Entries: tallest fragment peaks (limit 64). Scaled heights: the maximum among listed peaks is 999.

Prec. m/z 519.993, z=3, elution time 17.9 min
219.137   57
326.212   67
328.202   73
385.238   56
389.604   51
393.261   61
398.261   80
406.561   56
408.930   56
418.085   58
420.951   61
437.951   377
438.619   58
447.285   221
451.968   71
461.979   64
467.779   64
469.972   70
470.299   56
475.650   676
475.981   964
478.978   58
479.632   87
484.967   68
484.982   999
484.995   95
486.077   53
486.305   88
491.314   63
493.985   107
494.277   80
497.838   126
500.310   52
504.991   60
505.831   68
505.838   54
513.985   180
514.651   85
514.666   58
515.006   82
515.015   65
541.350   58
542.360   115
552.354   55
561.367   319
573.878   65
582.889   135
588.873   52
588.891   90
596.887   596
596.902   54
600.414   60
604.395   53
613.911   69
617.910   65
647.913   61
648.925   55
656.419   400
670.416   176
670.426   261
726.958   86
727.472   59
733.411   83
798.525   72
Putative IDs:
1) ARLSARPKIKAFLS - 0.90
Bond coverage: 5 of 13 | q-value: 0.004
Identified fragments: y2 219.14 | b6^2+ 328.20 | precursor-H2O^3+ 513.99 | b10-H2O^2+ 552.35 | b10^2+ 561.37 | b11^2+ 596.89 | b12^2+ 670.42 | b13^2+ 726.96

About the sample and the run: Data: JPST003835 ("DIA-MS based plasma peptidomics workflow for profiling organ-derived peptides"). In terms of species, the sample is from Mus musculus. Sample details: material: liver; extract: endogenous peptide extract. There was no protease digestion in this experiment. Recorded on timsTOF HT.